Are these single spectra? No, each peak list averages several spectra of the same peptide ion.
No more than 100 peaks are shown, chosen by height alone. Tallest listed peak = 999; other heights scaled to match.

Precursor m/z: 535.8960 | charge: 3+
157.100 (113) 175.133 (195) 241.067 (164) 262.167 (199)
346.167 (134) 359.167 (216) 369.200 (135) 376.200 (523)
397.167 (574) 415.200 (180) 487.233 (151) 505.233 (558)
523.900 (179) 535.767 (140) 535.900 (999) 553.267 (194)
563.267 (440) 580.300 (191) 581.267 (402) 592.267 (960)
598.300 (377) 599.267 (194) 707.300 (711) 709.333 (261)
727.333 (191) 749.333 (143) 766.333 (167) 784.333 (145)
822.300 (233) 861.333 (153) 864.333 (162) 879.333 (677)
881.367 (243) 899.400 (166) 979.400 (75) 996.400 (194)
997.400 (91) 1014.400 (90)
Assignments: 535.900 [precursor+++] | 592.267 [y5] | 707.300 [y6] | 879.333 [y8] | 397.167 [b3-H2O] | 505.233 [y4] | 376.200 [y3] | 581.267 [b5-H2O] | 709.333 [b6-H2O] | 881.367 [b8-H2O] | 822.300 [y7] | 359.167 [y3-NH3] | 996.400 [b9-H2O] | 599.267 [b5] | 727.333 [b6] | 415.200 [b3] | 766.333 [b7-H2O] | 899.400 [b8] | 861.333 [y8-H2O] | 487.233 [y4-H2O] | 784.333 [b7] | 997.400 [b9-H2O M+1] | 1014.400 [b9]
Best candidate: EERPSQGDDSENSR (0.99)
Elemental formula: C60H96N22O30
Calculated mass: 1604.6663 Da
Intensity explained: 74%
Bond coverage: 8 of 13

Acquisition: Organism: Rattus norvegicus. The spectra were recorded with CID fragmentation.